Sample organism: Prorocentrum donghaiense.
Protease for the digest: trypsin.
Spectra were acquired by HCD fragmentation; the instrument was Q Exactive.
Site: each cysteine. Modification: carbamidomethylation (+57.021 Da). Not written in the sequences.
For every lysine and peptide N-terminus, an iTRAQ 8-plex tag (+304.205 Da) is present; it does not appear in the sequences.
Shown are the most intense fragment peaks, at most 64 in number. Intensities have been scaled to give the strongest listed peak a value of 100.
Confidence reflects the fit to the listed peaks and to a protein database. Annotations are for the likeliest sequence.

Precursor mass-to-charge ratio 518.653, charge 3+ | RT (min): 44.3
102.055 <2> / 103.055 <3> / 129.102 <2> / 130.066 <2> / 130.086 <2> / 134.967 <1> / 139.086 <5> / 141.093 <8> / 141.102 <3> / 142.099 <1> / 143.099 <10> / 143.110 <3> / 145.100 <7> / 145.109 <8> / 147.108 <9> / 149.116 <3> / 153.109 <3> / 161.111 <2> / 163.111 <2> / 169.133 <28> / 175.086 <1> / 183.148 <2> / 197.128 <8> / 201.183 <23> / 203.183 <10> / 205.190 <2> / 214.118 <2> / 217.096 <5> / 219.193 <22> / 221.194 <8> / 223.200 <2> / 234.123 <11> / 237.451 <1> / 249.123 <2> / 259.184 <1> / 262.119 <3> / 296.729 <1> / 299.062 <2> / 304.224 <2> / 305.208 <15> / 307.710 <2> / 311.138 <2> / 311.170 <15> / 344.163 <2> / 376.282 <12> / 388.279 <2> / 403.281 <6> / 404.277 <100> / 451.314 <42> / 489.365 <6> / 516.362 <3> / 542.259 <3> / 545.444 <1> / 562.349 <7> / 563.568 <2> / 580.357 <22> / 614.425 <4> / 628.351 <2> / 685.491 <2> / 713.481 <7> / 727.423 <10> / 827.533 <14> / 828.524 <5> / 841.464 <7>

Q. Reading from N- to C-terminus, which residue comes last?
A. It is lysine (K).

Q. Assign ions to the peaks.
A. y1+ (451.314), y2+ (580.357), y3+ (727.423), y4+ (841.464), b1+ (404.277), b4+ (713.481), y2-H2O+ (562.349), a1+ (376.282), a2+ (489.365), internal PV-CO (169.133), internal PV (197.128), internal VN (214.118), internal PVN (311.170), immonium E (102.055), cleaved tag (305.208)

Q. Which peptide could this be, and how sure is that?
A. {"VLPVNFEK": 0.99}

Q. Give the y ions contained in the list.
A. y1, y2, y3 and y4.

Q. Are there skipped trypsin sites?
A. There are none.

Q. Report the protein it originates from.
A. SUI1 domain-containing protein (PCOR1329_LOCUS45220, A0ABN9U670, Prorocentrum cordatum), residues 55 to 62; number of other genes with the same peptide: 1.

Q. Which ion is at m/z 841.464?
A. Ion y4+ is the peak at m/z 841.464: the last 4 residues (NFEK), charge 1+.